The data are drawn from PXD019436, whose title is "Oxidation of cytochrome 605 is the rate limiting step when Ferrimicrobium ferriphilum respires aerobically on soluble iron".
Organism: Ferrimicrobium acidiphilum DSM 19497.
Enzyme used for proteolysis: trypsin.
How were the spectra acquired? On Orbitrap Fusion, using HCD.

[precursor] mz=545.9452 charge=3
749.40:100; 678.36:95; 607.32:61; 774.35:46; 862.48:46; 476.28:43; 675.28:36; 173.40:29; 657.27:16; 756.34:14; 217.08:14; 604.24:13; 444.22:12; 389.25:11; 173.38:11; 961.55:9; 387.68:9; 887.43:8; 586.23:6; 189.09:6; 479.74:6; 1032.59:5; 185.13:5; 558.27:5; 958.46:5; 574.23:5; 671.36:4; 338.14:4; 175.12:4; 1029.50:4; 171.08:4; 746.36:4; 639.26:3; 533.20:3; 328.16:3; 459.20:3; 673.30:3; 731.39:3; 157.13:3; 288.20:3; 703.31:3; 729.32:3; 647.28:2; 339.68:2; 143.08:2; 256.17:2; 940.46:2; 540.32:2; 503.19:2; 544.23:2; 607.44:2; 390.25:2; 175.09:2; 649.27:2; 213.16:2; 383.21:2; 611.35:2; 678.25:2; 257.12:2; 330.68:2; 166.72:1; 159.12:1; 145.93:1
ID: TDMGGAAAVLAAMSTLR
Chance of being right: 99%
Precursor error: +1.1 ppm | Intensity explained: 81% | Bonds covered: 12 of 16 | Neutral mass: 1634.814 Da
What each peak is:
mz,ion
143.08,internal-AA
157.13,internal-LA-CO
175.12,y1
185.13,internal-LA
189.09,a2
213.16,internal-VL
217.08,b2
256.17,internal-LAA
257.12,internal-GGAA
288.20,y2
330.68,y6-H2O^2
339.68,y6^2
389.25,y3
476.28,y4
533.20,b6
586.23,b7-H2O
604.24,b7
607.32,y5
647.28,a8
657.27,b8-H2O
675.28,b8
678.36,y6
731.39,y7-H2O
746.36,a9
749.40,y7
756.34,b9-H2O
774.35,b9
862.48,y8
887.43,b10
940.46,b11-H2O
958.46,b11
961.55,y9
1029.50,b12
1032.59,y10